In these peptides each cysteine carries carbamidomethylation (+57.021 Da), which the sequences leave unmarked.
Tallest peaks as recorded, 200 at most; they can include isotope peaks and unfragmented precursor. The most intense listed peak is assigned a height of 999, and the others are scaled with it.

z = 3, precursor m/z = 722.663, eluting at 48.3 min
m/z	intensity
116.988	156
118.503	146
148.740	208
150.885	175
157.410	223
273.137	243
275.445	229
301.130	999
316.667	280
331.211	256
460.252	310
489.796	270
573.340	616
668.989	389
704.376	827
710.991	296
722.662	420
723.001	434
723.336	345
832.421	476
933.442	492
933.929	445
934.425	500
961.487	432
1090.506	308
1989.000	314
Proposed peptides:
#1 YHNEMKSWEEQMIEVGR (99%)
Elemental formula: C93H140N26O30S2
Cleavages seen: 8 of 16
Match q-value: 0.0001
Protein match: Transcription factor A, mitochondrial (TFAM, Q00059)
Protein positions: 211-227
Species: Homo sapiens
Peak identities: b2+ at 301.130 | y6+ at 704.376 | y5+ at 573.340 | y15++ at 933.442 | y7+ at 832.421 | parent+++ isotope at 723.001 | y8+ at 961.487 | parent+++ at 722.662 | parent+++ 2nd isotope at 723.336 | y4+ at 460.252 | y9+ at 1090.506 | y3+ at 331.211 | a2+ at 273.137

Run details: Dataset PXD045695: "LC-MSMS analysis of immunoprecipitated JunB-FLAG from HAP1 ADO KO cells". The sample material stems from Homo sapiens. Sample details: strain: HAP1; material: cells; genotype: ADO knockout, transfected with JUNB-FLAG plasmid; health: chronic myelogenous leukemia derived cell line; treatment: non-targeting control siRNA; dose: 25 nM siRNA; medium: IMDM; extract: JUNB-FLAG immunoprecipitation (Flag-Trap), Arg-C digest. Instrument: Orbitrap Eclipse; fragmentation: HCD.